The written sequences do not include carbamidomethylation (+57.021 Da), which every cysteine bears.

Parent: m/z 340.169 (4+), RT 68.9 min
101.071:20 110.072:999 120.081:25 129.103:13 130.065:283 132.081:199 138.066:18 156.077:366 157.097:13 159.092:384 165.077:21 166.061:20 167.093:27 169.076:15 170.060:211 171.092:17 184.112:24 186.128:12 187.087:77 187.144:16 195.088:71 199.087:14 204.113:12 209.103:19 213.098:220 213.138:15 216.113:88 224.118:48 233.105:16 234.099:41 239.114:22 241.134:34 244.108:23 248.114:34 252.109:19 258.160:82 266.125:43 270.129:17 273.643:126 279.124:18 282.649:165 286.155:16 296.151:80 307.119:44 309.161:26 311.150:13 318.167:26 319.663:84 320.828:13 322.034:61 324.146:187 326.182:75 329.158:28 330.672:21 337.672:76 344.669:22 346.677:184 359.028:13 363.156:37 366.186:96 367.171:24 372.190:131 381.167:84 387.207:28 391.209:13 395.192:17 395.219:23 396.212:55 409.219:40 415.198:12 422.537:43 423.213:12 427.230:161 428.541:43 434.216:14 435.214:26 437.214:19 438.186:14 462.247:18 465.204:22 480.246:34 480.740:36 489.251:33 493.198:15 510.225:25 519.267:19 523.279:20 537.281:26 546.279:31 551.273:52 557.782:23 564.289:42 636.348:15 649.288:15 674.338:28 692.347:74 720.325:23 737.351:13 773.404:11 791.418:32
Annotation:
m/z 110.072: imm H
m/z 129.103: internal VG-CO
m/z 138.066: y(1)-H2O
m/z 156.077: y(1)
m/z 157.097: internal VG
m/z 159.092: imm W
m/z 195.088: y(2)-H2O
m/z 209.103: internal AH
m/z 213.098: y(2)
m/z 216.113: a(2)
m/z 239.114: internal HT
m/z 244.108: b(2)
m/z 258.160: internal WV-CO
m/z 266.125: internal GAH
m/z 273.643: y(5)-H2O²⁺
m/z 282.649: y(5)²⁺
m/z 286.155: internal WV
m/z 296.151: internal WH-CO
m/z 309.161: y(6)-H2O²⁺
m/z 311.150: b(8)³⁺
m/z 318.167: y(6)²⁺
m/z 324.146: internal WH
m/z 326.182: y(3)
m/z 337.672: y(7)-H2O²⁺
m/z 346.677: y(7)²⁺
m/z 363.156: b(3)-H2O
m/z 367.171: internal GAHT
m/z 372.190: y(10)³⁺
m/z 381.167: b(3)
m/z 387.207: y(8)-H2O²⁺
m/z 396.212: y(8)²⁺
m/z 409.219: y(4)-H2O
m/z 423.213: internal HWV
m/z 427.230: y(4)
m/z 434.216: y(11)³⁺
m/z 480.246: y(9)-H2O²⁺
m/z 489.251: y(9)²⁺
m/z 510.225: internal WHW
m/z 546.279: y(5)-H2O
m/z 557.782: y(10)²⁺
m/z 564.289: y(5)
m/z 674.338: y(7)-H2O
m/z 692.347: y(7)
m/z 773.404: y(8)-H2O
m/z 791.418: y(8)
Sequences that fit:
#1 GWHWVGAHTLGH: confident, 99%
Monoisotopic mass: 1356.6476 Da | Share of listed intensity explained: 67% | Cleavages seen: 11 of 11 | Source protein: N-acetylmuramoyl-L-alanine amidase (PGLYRP2, Q96PD5) | Location: 462-473 | Observed mass: 1356.647 Da | Order taken from the database: none

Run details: The sample under study is from Homo sapiens. Fragmented by HCD.